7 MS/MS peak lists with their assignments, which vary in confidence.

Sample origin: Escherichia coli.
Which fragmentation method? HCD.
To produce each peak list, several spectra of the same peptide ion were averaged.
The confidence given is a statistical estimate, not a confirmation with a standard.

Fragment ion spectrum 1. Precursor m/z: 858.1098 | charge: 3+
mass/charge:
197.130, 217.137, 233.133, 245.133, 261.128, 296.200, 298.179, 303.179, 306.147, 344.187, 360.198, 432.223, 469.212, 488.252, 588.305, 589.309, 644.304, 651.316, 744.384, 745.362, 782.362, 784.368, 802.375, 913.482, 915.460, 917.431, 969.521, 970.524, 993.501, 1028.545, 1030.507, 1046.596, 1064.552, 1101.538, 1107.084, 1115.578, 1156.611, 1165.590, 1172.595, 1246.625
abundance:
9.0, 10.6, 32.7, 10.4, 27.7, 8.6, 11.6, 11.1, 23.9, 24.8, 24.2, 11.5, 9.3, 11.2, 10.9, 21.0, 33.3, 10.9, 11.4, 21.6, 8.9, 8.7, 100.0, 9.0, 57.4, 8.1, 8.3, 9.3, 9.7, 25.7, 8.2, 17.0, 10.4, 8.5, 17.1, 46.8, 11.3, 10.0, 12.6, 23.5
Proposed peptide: M(ox)LVSSNVTMQFGSKPLFENISVK
Match probability: 60%
Assignments: 197.130 -> b2-CH4SO; 233.133 -> a2; 261.128 -> b2; 296.200 -> b3-CH4SO; 360.198 -> b3; 913.482 -> y16^2; 915.460 -> b9-CH4SO; 1046.596 -> y9; 1107.084 -> y20^2; 1156.611 -> y21^2

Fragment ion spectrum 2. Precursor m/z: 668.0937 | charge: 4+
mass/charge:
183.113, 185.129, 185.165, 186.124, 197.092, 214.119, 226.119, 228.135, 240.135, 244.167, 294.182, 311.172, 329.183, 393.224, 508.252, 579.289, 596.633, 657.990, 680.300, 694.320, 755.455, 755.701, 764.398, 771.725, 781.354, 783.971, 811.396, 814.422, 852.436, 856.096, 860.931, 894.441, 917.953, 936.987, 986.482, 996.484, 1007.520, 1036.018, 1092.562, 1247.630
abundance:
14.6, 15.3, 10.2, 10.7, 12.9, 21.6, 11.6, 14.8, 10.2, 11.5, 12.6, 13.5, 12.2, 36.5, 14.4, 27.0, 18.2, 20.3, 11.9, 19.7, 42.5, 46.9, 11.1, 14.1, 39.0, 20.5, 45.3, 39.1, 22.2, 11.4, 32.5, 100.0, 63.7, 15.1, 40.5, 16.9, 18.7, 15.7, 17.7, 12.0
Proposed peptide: LN(deam)KELVHNVALRVEETEDADAFR
Match probability: 98%
Backbone bonds with an ion: 12 of 22 | Taxon: Escherichia coli | Order not fixed by the main ion series: L1-N2, A10-E17, A21-R23
Assignments: 185.129 -> AL internal; 186.124 -> NV-CO internal; 214.119 -> NV internal; 393.224 -> y3; 508.252 -> y4; 579.289 -> y5; 657.990 -> y17^3; 694.320 -> y6; 771.725 -> y20^3; 811.396 -> y14^2; 814.422 -> y21^3; 860.931 -> y15^2; 917.953 -> y16^2; 986.482 -> y17^2; 1036.018 -> y18^2; 1092.562 -> y19^2

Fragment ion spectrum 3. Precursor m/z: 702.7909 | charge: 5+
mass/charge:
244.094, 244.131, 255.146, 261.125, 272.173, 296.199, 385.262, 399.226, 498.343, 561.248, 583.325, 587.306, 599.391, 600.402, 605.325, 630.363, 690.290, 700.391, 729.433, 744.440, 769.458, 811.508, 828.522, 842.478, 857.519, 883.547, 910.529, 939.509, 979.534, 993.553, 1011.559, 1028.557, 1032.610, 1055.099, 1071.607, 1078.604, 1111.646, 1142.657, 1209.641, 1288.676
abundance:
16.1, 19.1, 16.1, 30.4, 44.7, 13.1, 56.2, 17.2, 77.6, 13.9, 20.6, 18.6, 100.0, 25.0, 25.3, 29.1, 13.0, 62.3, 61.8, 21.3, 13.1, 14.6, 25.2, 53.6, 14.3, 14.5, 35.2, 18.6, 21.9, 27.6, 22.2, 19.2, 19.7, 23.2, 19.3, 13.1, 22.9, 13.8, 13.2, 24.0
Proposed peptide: LSEKELPLTESLALTIDRVIPYWNETILPR
Match probability: 90%
Backbone bonds with an ion: 13 of 29 | Taxon: Escherichia coli | Order not fixed by the main ion series: L1-E5, T9-L14, T15-V19, P21-Y22, N24-E25, P29-R30
Assignments: 244.094 -> NE internal; 255.146 -> y2-NH3; 261.125 -> PY internal; 272.173 -> y2; 385.262 -> y3; 399.226 -> b7^2; 498.343 -> y4; 561.248 -> PYWN internal; 587.306 -> b5; 599.391 -> y5; 600.402 -> y5 M+1; 605.325 -> b11-H2O^2; 690.290 -> PYWNE internal; 700.391 -> b6; 842.478 -> y7; 910.529 -> b8; 993.553 -> y16^2; 1028.557 -> y8; 1055.099 -> b19^2; 1111.646 -> b20^2; 1209.641 -> b11-H2O; 1288.676 -> y10

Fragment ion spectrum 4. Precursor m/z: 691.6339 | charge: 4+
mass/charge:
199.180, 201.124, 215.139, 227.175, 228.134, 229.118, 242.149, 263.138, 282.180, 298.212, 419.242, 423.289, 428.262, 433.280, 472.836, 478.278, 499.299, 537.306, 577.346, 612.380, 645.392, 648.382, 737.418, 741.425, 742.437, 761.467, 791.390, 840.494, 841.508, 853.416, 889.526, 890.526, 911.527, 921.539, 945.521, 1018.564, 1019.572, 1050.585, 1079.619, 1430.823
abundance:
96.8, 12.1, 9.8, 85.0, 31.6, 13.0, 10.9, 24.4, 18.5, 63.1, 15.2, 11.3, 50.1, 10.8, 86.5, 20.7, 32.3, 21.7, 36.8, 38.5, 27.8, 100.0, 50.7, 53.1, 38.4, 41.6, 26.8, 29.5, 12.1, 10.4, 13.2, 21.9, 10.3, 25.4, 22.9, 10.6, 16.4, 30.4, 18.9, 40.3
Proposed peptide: LN(deam)VALTASGLLELVSDSPAAVELAPGVR
Match probability: 90%
Backbone bonds with an ion: 8 of 27 | Taxon: Escherichia coli | Order not fixed by the main ion series: L1-N2, V3-S17, P18-A19, P25-R28
Assignments: 201.124 -> a2; 229.118 -> b2; 428.262 -> y4; 499.299 -> y5; 612.380 -> y6; 741.425 -> y7; 742.437 -> y7 M+1; 840.494 -> y8; 841.508 -> y8 M+1; 911.527 -> y9; 1079.619 -> y11

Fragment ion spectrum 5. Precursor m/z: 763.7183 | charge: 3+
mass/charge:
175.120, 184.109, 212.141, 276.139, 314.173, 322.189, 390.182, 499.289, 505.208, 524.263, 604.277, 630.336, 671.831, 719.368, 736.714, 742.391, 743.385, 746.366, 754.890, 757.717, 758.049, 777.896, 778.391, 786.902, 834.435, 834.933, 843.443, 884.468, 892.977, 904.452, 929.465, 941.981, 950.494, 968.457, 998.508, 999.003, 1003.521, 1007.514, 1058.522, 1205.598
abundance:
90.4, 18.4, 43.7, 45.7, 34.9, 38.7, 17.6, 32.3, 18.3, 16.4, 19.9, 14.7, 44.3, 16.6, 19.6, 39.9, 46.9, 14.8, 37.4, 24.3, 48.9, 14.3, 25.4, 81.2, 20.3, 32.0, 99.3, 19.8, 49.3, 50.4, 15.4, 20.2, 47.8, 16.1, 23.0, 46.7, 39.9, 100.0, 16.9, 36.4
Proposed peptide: M(ox)KNDVISPEFDENGRPLRR
Match probability: 99%
Backbone bonds with an ion: 9 of 18 | Taxon: Escherichia coli | Order not fixed by the main ion series: M1-K2, P8-E9, F10-D11, E12-R18
Assignments: 175.120 -> y1; 212.141 -> b2-CH4SO; 276.139 -> b2; 390.182 -> b3; 499.289 -> y8^2; 505.208 -> b4; 604.277 -> b5; 630.336 -> y10^2; 742.391 -> p-CH4SO^3; 743.385 -> y12^2; 757.717 -> p-H2O^3; 758.049 -> p-NH3^3; 777.896 -> y13-H2O^2; 778.391 -> y13-NH3^2; 786.902 -> y13^2; 834.435 -> y14-H2O^2; 834.933 -> y14-NH3^2; 843.443 -> y14^2; 884.468 -> y15-NH3^2; 892.977 -> y15^2; 941.981 -> y16-NH3^2; 950.494 -> y16^2; 998.508 -> y17-H2O^2; 999.003 -> y17-NH3^2; 1007.514 -> y17^2

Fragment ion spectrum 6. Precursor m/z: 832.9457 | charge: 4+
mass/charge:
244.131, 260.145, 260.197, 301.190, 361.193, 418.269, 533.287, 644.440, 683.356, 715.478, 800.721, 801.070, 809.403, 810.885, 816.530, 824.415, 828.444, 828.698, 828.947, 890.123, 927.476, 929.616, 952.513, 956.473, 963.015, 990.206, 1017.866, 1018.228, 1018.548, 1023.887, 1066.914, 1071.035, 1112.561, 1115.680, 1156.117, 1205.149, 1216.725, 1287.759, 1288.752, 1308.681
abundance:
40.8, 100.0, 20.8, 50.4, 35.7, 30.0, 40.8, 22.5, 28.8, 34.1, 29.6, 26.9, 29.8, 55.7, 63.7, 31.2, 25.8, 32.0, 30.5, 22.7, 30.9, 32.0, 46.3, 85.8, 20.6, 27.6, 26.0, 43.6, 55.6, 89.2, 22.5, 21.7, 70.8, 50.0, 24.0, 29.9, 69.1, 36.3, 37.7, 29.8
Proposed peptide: MKTLGEFIVEKQHEFSHATGELTALLSAIK
Match probability: 90%
Backbone bonds with an ion: 14 of 29 | Taxon: Escherichia coli | Order not fixed by the main ion series: M1-K2, G5-I8, V9-Q12, H13-H17, G20-E21, S27-A28, I29-K30
Assignments: 260.145 -> b2; 260.197 -> y2; 361.193 -> b3; 418.269 -> y4; 644.440 -> y6; 715.478 -> y7; 800.721 -> b21^3; 801.070 -> b21^3 M+1; 816.530 -> y8; 828.444 -> p-H2O^4; 828.698 -> p-NH3^4; 828.947 -> p-NH3^4 M+1; 929.616 -> y9; 952.513 -> y26^3; 963.015 -> y18^2; 990.206 -> y27^3; 1018.548 -> y19-NH3^2; 1023.887 -> b28^3; 1115.680 -> y11; 1205.149 -> y22^2; 1216.725 -> y12; 1287.759 -> y13; 1288.752 -> y13 M+1

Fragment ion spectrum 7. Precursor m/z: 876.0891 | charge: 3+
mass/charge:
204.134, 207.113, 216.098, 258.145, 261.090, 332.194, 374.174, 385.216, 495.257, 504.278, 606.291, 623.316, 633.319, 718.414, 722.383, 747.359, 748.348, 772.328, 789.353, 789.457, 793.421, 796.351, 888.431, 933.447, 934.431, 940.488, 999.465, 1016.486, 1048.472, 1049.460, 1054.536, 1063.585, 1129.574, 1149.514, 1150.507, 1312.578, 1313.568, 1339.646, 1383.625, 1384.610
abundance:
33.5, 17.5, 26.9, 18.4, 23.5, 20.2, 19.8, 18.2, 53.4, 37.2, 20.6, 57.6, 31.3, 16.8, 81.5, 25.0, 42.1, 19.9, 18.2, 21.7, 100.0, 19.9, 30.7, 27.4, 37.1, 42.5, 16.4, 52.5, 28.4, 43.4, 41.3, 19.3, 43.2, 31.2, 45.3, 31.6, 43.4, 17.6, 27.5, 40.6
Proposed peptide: MGMELNLVQLIAYTDWN(deam)ETQQK
Match probability: 99%
Backbone bonds with an ion: 12 of 21 | Taxon: Escherichia coli | Order not fixed by the main ion series: M1-L7, T19-K22
Assignments: 258.145 -> y2-NH3; 374.174 -> MEL internal; 385.216 -> y3-H2O; 504.278 -> y4; 633.319 -> y5; 748.348 -> y6; 772.328 -> b7-NH3; 789.353 -> b7; 888.431 -> b8; 934.431 -> y7; 999.465 -> b9-NH3; 1016.486 -> b9; 1049.460 -> y8; 1129.574 -> b10; 1150.507 -> y9; 1313.568 -> y10; 1384.610 -> y11